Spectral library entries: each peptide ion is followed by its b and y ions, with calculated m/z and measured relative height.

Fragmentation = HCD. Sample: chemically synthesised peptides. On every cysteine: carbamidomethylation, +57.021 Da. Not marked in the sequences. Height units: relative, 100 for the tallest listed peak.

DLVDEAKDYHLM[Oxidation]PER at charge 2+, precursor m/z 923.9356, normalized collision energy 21
175.119; 44 = y1 | 229.118; 37 = b2 | 401.214; 52 = y3 | 548.250; 35 = y4 | 702.832; 78 = y11++ | 760.346; 62 = y12++ | 798.393; 33 = y6 | 809.880; 59 = y13++
866.422; 100 = y14++ | 886.415; 69 = b8 | 961.456; 45 = y7 | 1049.479; 40 = b9 | 1076.483; 59 = y8 | 1446.657; 40 = b12

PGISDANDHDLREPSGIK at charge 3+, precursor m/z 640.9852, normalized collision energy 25
147.113; 12 = y1 | 155.081; 38 = b2 | 260.197; 2 = y2 | 268.166; 25 = b3 | 317.218; 2 = y3 | 355.198; 6 = b4 | 450.269; 60 = y8++ | 470.225; 14 = b5
501.303; 8 = y5 | 507.783; 2 = y9++ | 511.712; 2 = b10++ | 541.262; 1 = b6 | 576.312; 40 = y10++ | 633.826; 3 = y11++ | 646.305; 3 = b12++ | 690.847; 9 = y12++
710.826; 6 = b13++ | 726.365; 34 = y13++ | 770.332; 11 = b8 | 783.879; 27 = y14++ | 802.869; 1 = b15++ | 827.395; 100 = y15++ | 831.379; 10 = b16++ | 883.937; 31 = y16++
887.921; 16 = b17++ | 899.531; 3 = y8 | 912.448; 59 = y17++ | 1014.558; 1 = y9 | 1022.417; 15 = b10 | 1151.617; 2 = y10

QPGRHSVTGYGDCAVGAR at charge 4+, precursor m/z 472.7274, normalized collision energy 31
175.119; 23 = y1 | 201.627; 11 = y4++ | 226.119; 3 = b2 | 246.156; 3 = y2 | 283.140; 3 = b3 | 303.178; 100 = y3 | 317.160; 5 = y6++ | 402.246; 96 = y4
432.228; 6 = b8++ | 460.738; 20 = b9++ | 473.283; 100 = y5 | 542.270; 30 = b10++ | 570.781; 31 = b11++ | 576.300; 3 = b5 | 628.294; 51 = b12++ | 633.314; 7 = y6
708.310; 21 = b13++ | 743.828; 9 = b14++ | 762.401; 9 = b7

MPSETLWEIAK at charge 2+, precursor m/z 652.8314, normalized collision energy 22
147.113; 8 = y1 | 218.150; 9 = y2 | 229.101; 14 = b2 | 316.133; 4 = b3 | 331.234; 5 = y3 | 445.175; 8 = b4 | 460.277; 5 = y4 | 546.223; 4 = b5
587.311; 100 = y10++ | 646.356; 12 = y5 | 659.307; 4 = b6 | 759.440; 7 = y6 | 845.386; 2 = b7 | 860.488; 12 = y7 | 974.429; 4 = b8 | 989.530; 5 = y8
1076.562; 20 = y9 | 1087.513; 3 = b9 | 1158.550; 2 = b10 | 1173.615; 18 = y10

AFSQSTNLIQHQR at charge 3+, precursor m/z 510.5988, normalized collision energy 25
175.119; 1 = y1 | 219.113; 14 = b2 | 303.178; 1 = y2 | 306.145; 2 = b3 | 341.193; 1 = y5++ | 440.236; 5 = y3 | 505.281; 7 = y8++ | 548.797; 24 = y9++
568.295; 7 = y4 | 612.826; 11 = y10++ | 656.342; 100 = y11++ | 681.379; 3 = y5 | 729.876; 3 = y12++ | 794.463; 1 = y6 | 908.506; 1 = y7 | 1096.586; 2 = y9

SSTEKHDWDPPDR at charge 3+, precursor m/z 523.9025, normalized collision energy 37
175.071; 7 = b2 | 175.119; 19 = y1 | 194.103; 1 = y3++ | 242.629; 11 = y4++ | 276.119; 1 = b3 | 290.146; 3 = y2 | 335.661; 1 = b6++ | 387.199; 15 = y3
393.175; 2 = b7++ | 393.182; 2 = y6++ | 405.162; 1 = b4 | 484.251; 100 = y4 | 519.225; 3 = y8++ | 533.257; 1 = b5 | 543.728; 2 = b9++ | 583.273; 1 = y9++
599.278; 2 = y5 | 647.794; 1 = y10++ | 670.315; 1 = b6 | 698.318; 2 = y11++ | 741.834; 1 = y12++ | 785.342; 5 = b7 | 785.358; 5 = y6 | 900.385; 3 = y7
971.422; 1 = b8 | 1037.443; 2 = y8 | 1086.449; 1 = b9 | 1165.538; 1 = y9

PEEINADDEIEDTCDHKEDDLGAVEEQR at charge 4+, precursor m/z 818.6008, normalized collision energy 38
175.119; 86 = y1 | 227.103; 91 = b2 | 303.178; 69 = y2 | 356.145; 100 = b3 | 432.220; 21 = y3 | 469.229; 26 = b4 | 561.263; 73 = y4 | 583.272; 26 = b5
660.331; 50 = y5 | 694.836; 20 = y12++ | 731.368; 28 = y6 | 763.366; 24 = y13++ | 769.336; 25 = b7 | 788.390; 98 = y7 | 884.363; 31 = b8 | 901.474; 54 = y8
1013.406; 25 = b9 | 1016.501; 25 = y9 | 1131.528; 31 = y10 | 1388.665; 17 = y12

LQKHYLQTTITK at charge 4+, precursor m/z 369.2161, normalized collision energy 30
147.113; 54 = y1 | 181.126; 2 = y3++ | 242.150; 17 = b2 | 248.160; 100 = y2 | 254.156; 2 = b4++ | 335.687; 7 = b5++ | 361.245; 35 = y3 | 392.229; 11 = b6++
456.259; 6 = b7++ | 462.292; 14 = y4 | 484.277; 7 = y8++ | 506.782; 2 = b8++ | 507.304; 2 = b4 | 563.340; 1 = y5 | 670.367; 12 = b5 | 783.451; 4 = b6

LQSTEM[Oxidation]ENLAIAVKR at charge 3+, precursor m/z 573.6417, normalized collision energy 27
175.119; 2 = y1 | 242.150; 27 = b2 | 293.705; 2 = y5++ | 303.214; 3 = y2 | 329.182; 3 = b3 | 329.224; 2 = y6++ | 402.282; 3 = y3 | 442.787; 1 = y8++
473.319; 11 = y4 | 507.309; 2 = y9++ | 580.826; 6 = y10++ | 586.404; 12 = y5 | 645.348; 8 = y11++ | 657.441; 13 = y6 | 695.872; 14 = y12++ | 739.388; 100 = y13++
770.525; 4 = y7 | 803.417; 7 = y14++ | 835.350; 1 = b7 | 884.568; 2 = y8 | 949.393; 4 = b8 | 1013.610; 2 = y9 | 1160.646; 1 = y10